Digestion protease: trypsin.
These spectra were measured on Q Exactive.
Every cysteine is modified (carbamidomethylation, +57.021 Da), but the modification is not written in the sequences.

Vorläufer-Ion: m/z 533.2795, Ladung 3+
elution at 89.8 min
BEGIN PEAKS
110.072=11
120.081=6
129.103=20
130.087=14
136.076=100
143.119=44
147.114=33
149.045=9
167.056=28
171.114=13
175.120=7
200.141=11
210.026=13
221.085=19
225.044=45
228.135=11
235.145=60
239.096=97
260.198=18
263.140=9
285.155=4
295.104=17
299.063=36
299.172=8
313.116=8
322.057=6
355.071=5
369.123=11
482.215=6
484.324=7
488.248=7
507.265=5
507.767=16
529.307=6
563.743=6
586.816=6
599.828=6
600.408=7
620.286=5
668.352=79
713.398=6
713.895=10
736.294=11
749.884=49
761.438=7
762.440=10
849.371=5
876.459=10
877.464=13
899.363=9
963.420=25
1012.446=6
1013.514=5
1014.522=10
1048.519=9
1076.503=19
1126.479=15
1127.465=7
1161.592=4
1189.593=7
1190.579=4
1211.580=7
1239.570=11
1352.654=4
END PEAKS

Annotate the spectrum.
y1-H2O (129.10), y1-NH3 (130.09), immonium Y (136.08), y1 (147.11), a2 (235.15), y2 (260.20), b2 (263.14), y9^2+ (529.31), y10^2+ (586.82), y5 (600.41), y11^2+ (668.35), y12^2+ (749.88)

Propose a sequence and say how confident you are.
  VYYDRDADLNLIK | 0.99
Probably mixed in: AVNIALHDGGYPLVR/3 at m/z 532.29, with b2 (171.11), y1 (175.12), b3 (285.16), y4 (484.32), y7 (761.44), y8 (876.46)